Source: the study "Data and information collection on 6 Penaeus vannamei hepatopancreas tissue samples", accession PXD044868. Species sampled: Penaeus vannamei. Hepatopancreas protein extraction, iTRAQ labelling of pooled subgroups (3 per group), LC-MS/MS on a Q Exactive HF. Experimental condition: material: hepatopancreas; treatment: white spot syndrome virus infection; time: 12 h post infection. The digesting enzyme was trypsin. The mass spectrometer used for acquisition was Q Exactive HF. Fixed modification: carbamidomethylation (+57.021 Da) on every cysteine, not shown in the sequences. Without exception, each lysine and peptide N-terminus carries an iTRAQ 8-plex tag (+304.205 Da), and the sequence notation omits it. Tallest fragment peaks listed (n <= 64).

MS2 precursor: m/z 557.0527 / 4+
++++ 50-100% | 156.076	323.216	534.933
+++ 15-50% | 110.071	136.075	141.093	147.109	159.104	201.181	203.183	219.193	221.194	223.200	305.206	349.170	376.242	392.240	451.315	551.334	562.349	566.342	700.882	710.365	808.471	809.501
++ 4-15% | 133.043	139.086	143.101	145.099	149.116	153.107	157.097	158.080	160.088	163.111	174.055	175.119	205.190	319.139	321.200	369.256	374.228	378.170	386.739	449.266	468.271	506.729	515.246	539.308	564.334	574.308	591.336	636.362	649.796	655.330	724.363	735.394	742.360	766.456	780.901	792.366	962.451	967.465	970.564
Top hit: KFNESGECVDK (confidence 90%)
PTMs: only the fixed ones | Theoretical neutral mass: 2224.1926 Da | Share of listed intensity explained: 10% | Bonds covered: 7 of 10 | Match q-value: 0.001 | Source protein: Prefoldin subunit (C7M84_005433, A0A423THR5) | Location: 49-59 | Cleavage: one end was not made by the enzyme | Stretches of unproven order: F2-E4, S5-G6
Ions assigned: y1 451.315, y2 566.342, b1²⁺ 369.256, b4²⁺ 564.334, b6²⁺ 636.362, b7²⁺ 700.882, b8²⁺ 780.901, imm. C(cam) 133.043